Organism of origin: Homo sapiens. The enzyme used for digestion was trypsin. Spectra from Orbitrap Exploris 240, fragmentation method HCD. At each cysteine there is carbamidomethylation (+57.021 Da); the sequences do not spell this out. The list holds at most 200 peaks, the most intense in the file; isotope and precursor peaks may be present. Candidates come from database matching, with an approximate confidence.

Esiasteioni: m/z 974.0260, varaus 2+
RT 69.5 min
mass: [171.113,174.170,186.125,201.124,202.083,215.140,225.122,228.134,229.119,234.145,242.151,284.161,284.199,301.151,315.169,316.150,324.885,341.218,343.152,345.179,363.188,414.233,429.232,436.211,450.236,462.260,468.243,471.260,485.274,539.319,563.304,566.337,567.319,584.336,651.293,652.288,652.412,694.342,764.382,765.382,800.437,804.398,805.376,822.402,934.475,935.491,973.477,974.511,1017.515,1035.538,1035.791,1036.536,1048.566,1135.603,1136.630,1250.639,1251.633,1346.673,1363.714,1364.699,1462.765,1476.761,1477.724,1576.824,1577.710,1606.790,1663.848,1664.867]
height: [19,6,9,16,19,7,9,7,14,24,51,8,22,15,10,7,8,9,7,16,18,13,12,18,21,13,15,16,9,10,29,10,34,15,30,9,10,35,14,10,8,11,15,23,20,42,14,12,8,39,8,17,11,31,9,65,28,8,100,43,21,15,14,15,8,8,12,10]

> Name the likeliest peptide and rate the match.
GLLSNVIDSLLQMTVESK (prob. 99%)

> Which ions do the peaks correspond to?
171.11 (b2); 201.12 (int LS); 202.08 (int SN); 229.12 (int ID); 234.15 (y2); 242.15 (int LQ); 284.20 (b3); 301.15 (int SNV); 315.17 (int LSN); 316.15 (int IDS); 345.18 (y3-H2O); 363.19 (y3); 414.23 (int LSNV); 429.23 (int IDSL); 462.26 (y4); 468.24 (b5-NH3); 485.27 (b5); 563.30 (y5); 566.34 (b6-H2O); 567.32 (b6-NH3); 584.34 (b6); 694.34 (y6); 804.40 (y7-H2O); 805.38 (y7-NH3); 822.40 (y7); 935.49 (y8); 1048.57 (y9); 1135.60 (y10); 1250.64 (y11); 1251.63 (y11 isotope); 1346.67 (y12-NH3); 1363.71 (y12); 1462.77 (y13); 1576.82 (y14); 1663.85 (y15)